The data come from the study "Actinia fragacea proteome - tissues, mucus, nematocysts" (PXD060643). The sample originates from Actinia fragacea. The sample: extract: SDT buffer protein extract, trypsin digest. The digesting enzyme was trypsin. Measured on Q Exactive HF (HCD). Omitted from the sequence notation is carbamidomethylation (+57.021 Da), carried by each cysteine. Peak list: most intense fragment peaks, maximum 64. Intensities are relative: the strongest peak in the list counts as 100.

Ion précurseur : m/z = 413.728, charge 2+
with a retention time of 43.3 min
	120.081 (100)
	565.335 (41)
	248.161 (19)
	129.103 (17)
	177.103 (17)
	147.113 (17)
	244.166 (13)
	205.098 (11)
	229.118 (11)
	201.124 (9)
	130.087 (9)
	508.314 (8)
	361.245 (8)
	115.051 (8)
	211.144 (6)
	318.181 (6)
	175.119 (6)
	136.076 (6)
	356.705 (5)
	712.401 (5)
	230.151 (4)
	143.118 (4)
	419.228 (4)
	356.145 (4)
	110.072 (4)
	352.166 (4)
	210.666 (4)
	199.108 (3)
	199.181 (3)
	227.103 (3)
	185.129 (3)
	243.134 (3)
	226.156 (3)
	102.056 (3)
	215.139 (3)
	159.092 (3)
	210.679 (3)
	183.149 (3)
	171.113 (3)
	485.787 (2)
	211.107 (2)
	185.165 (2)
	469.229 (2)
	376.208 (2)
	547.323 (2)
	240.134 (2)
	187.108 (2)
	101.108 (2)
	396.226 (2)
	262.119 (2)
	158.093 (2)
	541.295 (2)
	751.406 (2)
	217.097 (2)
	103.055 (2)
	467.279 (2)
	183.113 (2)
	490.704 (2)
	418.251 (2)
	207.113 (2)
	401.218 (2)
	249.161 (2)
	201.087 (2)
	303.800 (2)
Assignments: y1 (147.113); y2 (248.161); y3 (361.245); y4 (508.314); y5 (565.335); y6 (712.401); y6^2 (356.705); b2 (115.051); b3 (262.119); y1-H2O (129.103); y1-NH3 (130.087); y2-H2O (230.151); y5-H2O (547.323); y7-H2O^2 (376.208); internal-GF-CO (177.103); internal-GF (205.098); internal-LT (215.139); internal-GFL (318.181); internal-FGF (352.166); internal-GFLT (419.228); immonium K (101.108); immonium F (120.081)
First choice: GGFGFLTK
Match probability: 99%
Competing matches: n/a
Mods: none
Share of listed intensity explained: 68%
Observed mass: 825.441 Da
Residues the ladder does not order: none